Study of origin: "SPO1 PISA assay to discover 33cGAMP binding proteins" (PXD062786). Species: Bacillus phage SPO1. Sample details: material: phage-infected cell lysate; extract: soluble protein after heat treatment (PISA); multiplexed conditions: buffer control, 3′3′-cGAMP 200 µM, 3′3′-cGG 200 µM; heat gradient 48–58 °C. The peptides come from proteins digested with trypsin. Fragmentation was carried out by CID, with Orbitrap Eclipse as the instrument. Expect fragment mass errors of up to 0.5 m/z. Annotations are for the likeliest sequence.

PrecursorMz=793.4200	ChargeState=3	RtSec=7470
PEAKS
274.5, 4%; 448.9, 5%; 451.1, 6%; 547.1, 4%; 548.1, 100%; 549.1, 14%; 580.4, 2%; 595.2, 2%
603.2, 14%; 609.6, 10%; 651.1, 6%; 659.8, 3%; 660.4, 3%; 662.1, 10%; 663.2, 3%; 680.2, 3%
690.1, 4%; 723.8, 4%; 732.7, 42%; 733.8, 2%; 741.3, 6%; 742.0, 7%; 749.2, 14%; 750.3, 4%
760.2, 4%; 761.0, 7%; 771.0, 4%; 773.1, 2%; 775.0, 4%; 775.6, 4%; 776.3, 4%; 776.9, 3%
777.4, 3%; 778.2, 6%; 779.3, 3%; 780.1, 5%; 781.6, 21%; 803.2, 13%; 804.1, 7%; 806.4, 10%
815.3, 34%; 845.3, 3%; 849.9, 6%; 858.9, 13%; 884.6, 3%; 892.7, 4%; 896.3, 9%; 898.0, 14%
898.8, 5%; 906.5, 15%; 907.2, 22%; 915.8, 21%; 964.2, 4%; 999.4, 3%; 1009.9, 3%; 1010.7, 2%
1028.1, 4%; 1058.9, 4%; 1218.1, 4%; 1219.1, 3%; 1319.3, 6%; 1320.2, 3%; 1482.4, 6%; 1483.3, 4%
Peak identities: 451.1 (y1), 548.1 (y2), 274.5 (y2^2), 662.1 (y3), 749.2 (y4), 896.3 (y5), 603.2 (b3), 690.1 (b4), 803.2 (b5), 609.6 (b9^2), 1482.4 (b11), 815.3 (b12^2), 858.9 (b13^2), 915.8 (b14^2), 964.2 (b15^2), 651.1 (b10-H2O^2), 732.7 (b11-H2O^2), 806.4 (b12-H2O^2), 906.5 (b14-H2O^2), 549.1 (y2+i), 663.2 (y3+i), 750.3 (y4+i), 804.1 (b5+i), 1483.3 (b11+i)
What it could be:
* [+304.2071]-GQISIN[+0.9840]GNETYFSNPK[+304.2071]: favoured
* [+304.2071]-GQISINGN[+0.9840]ETYFSNPK[+304.2071]: outside chance
Localization is not certain.
Measured neutral mass: 2377.238 Da